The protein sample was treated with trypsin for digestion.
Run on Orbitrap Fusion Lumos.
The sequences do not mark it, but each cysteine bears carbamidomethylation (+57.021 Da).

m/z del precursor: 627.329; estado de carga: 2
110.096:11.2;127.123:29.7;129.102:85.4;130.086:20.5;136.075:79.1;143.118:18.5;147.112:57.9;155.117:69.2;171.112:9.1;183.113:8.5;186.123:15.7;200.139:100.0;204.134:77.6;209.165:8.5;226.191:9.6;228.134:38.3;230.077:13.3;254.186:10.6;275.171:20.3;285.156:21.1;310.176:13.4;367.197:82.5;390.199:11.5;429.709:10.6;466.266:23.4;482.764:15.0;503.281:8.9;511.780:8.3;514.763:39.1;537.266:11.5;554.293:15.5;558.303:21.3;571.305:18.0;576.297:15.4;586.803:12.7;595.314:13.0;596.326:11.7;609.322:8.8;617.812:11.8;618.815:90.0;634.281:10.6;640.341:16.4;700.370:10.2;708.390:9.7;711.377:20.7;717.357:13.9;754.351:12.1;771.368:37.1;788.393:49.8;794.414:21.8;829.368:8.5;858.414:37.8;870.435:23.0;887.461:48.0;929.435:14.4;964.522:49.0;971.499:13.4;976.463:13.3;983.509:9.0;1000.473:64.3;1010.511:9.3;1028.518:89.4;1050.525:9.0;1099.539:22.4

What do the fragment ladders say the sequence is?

The neutral mass calculated from the precursor m/z 627.329 and charge 2+ is 1252.643 Da.

y ions read from the C-terminal end; the starting point is water plus a proton (19.018):
y1 147.112: +128.094 = K
y2 204.134: +57.022 = G
y3 367.197: +163.063 = Y
y4 466.266: +99.069 = V
y6 700.370: +234.104 = a gap (could be A + Y, or F + S, or H + P, in either order)
y8 929.435: +229.065 = a gap (could be D + N, in either order)
y9 1000.473: +71.038 = A
y10 1099.539: +99.066 = V
Interval from the last y ion to the full peptide (MH+): 154.11 = K with the terminal +26.02

b-ion ladder, read starting at the N-terminus, from a single proton (1.007):
b1 155.117: +154.110 = K with the terminal +26.02
b2 254.186: +99.069 = V
b? 554.293: +300.107 = a gap (could be H + Y, or N + W, in either order)
b? 717.357: +163.064 = Y
b? 788.393: +71.036 = A
b? 887.461: +99.068 = V
b? 1050.525: +163.064 = Y
MH+ - H2O - last b ion: 185.12 = a gap (could be G + K, in either order)

Reading, N- to C-terminus: (+26)-KVA<gap 229.065>YAVYGK (unresolved stretches are given as masses).

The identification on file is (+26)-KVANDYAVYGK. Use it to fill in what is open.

229.065: ND, 229.070 by calculation
The whole peptide comes to 1252.645 Da, against 1252.643 measured.

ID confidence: 0.90
Fragment matches: a1 (127.12); y1-H2O (129.10); y1-NH3 (130.09); immonium Y (136.08); VA-CO internal (143.12); y1 (147.11); b1 (155.12); VA internal (171.11); y2-H2O (186.12); y2 (204.13); a2 (226.19); ND internal (230.08); b2 (254.19); VAN internal (285.16); y3 (367.20); y4 (466.27); b5-NH3 (537.27); b5 (554.29); precursor-NH3++ (618.82); y6 (700.37); b6 (717.36); b7-NH3 (771.37); b7 (788.39); b8-NH3 (870.44); b8 (887.46); y8 (929.44); y9 (1000.47); b9 (1050.53); y10 (1099.54)